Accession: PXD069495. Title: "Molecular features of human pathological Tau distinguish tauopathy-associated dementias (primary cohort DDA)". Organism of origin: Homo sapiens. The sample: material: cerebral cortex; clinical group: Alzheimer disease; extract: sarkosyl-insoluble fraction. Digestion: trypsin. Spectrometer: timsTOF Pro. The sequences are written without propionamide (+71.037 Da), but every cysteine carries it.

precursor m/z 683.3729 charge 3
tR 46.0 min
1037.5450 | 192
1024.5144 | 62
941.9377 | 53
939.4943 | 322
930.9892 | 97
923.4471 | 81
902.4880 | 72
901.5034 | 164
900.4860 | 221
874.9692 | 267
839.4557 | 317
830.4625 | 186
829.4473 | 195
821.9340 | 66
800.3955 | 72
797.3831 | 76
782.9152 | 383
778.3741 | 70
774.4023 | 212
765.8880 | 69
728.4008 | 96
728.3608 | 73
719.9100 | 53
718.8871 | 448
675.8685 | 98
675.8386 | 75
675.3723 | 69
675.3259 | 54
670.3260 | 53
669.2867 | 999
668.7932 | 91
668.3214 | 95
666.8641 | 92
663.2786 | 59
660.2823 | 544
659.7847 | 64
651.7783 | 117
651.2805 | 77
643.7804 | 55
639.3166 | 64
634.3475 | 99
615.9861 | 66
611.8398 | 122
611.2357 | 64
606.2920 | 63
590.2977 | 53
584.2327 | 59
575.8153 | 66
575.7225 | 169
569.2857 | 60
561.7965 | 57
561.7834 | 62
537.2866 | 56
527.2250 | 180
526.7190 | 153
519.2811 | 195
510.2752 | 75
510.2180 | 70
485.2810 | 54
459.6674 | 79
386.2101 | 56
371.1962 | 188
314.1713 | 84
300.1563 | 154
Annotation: 728.4008 -> y(6); 829.4473 -> y(7) +T; 900.4860 -> y(8) +A; 1037.5450 -> y(9) +H; 519.2811 -> y(9) 2+; 575.8153 -> y(10) 2+ +L; 675.3723 -> y(12) 2+ +QA; 718.8871 -> y(13) 2+ +S; 782.9152 -> y(14) 2+ +Q; 839.4557 -> y(15) 2+ +L; 874.9692 -> y(16) 2+ +A; 939.4943 -> y(17) 2+ +E; 300.1563 -> b(3) +AVE; 371.1962 -> b(4) +A; 510.2752 -> y(9)-H2O 2+; 666.8641 -> y(12)-NH3 2+; 774.4023 -> y(14)-NH3 2+; 830.4625 -> y(15)-H2O 2+; 930.9892 -> y(17)-NH3 2+; 314.1713 -> EAL internal; 675.8685 -> y(12) 2+ isotope
Rank 1: AVEALQSQALHATSQQPLR (almost certain, 99%)
PTMs: none
Elemental formula: C87H146N28O29
Precursor mass error: +7.7 ppm
Cleavages seen: 11 of 18
From protein: Septin-8 (SEPTIN8, Q92599)
Protein positions: 404-422
Peptide ends: one end was not made by the enzyme